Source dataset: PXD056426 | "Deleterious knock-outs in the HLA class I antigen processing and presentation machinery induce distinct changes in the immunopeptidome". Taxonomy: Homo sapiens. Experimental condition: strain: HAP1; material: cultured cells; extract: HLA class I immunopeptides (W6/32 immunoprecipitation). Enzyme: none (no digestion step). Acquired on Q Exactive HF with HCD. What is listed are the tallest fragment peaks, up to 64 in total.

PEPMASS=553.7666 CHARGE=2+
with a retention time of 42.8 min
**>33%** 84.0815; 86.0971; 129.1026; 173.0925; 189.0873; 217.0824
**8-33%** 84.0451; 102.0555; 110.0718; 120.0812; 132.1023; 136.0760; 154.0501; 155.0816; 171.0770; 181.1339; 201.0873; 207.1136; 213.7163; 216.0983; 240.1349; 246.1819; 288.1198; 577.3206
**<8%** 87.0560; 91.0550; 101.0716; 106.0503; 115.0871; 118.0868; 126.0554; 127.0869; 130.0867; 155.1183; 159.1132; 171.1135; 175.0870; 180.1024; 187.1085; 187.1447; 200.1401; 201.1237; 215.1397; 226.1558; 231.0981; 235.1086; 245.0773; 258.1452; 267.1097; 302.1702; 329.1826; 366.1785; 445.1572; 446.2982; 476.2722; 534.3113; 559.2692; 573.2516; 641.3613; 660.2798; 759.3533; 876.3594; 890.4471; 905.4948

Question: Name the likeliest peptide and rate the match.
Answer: SEAEDEKSVL
Confidence: fairly high, 95%
Could also be: n/a

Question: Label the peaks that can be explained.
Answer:
132.10 y1+ +L
446.30 y4+ +KSV
890.45 y8+
217.08 b2+ +SE
288.12 b3+ +A
876.36 b8+
189.09 a2+
445.16 internal EAED
84.05 immonium E-H2O
84.08 immonium K-NH3
86.10 immonium L/I
102.06 immonium E

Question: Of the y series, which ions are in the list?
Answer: y1, y4 and y8.